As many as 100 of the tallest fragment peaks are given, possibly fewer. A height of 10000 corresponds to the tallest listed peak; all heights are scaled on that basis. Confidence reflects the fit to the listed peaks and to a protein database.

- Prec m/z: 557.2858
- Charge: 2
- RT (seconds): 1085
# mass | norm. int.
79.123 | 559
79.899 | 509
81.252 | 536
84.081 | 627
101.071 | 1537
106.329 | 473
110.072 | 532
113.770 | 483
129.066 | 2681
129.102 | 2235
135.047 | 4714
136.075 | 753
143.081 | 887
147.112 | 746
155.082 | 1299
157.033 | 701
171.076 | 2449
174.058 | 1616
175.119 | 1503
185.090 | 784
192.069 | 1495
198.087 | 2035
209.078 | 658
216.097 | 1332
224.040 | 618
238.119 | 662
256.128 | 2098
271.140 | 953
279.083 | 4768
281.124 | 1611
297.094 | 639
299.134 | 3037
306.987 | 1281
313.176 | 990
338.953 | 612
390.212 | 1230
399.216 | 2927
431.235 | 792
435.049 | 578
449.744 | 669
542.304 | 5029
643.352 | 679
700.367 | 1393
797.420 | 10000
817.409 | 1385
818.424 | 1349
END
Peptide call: GASTPGTPAAAGR
Estimated probability: 99%
Modified residues: none
Elemental formula: C45H76N16O17
Calculated mass: 1112.5574 Da
Matched intensity: 55%
Backbone bonds with an ion: 7 of 12
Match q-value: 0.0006
Organism: Mus musculus
Fragment ions:
101.071 → a2
129.066 → b2
143.081 → AA internal
155.082 → PG internal
175.119 → y1
198.087 → b3-H2O
216.097 → b3
238.119 → TPG-H2O internal
256.128 → TPG internal
271.140 → AAAG internal
299.134 → b4-H2O
313.176 → y7-H2O^2+
390.212 → y9-H2O^2+
399.216 → y9^2+
449.744 → y10^2+
542.304 → y6
643.352 → y7
700.367 → y8
797.420 → y9

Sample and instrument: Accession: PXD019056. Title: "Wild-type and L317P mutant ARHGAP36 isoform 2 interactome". Sample: Mus musculus. The digesting enzyme was trypsin.